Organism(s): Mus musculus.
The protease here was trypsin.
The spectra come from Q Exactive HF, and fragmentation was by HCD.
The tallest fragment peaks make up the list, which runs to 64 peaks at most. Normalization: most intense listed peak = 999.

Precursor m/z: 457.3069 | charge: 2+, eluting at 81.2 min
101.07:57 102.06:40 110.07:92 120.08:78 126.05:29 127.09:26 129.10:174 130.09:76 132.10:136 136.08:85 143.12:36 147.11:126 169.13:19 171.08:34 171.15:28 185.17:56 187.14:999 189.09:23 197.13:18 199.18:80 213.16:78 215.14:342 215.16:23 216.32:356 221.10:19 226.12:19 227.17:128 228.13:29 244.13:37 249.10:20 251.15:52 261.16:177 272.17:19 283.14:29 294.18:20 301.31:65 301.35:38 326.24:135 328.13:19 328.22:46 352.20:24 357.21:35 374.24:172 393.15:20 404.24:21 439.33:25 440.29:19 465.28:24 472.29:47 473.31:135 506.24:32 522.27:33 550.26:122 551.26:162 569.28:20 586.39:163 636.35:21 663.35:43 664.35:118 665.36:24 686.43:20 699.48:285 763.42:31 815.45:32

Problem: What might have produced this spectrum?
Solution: TLLLVLNK (confident)

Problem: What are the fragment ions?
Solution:
129.10 → y1-H2O
130.09 → y1-NH3
147.11 → y1
185.17 → internal-LV-CO
187.14 → a2
197.13 → b2-H2O
199.18 → internal-LL-CO
213.16 → internal-LV
215.14 → b2
227.17 → internal-LL
228.13 → internal-LN
244.13 → y2-NH3
261.16 → y2
326.24 → internal-LLV
328.22 → b3
357.21 → y3-NH3
374.24 → y3
439.33 → internal-LLLV
440.29 → internal-LVLN
473.31 → y4
586.39 → y5
699.48 → y6

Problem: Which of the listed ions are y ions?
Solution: y1, y2, y3, y4, y5 and y6.

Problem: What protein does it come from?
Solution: Sacsin (Sacs, Q9JLC8), residues 1132 to 1139.

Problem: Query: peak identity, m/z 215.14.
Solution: You are looking at b2 at m/z 215.14, which corresponds to the first 2 residues (TL), charge 1+.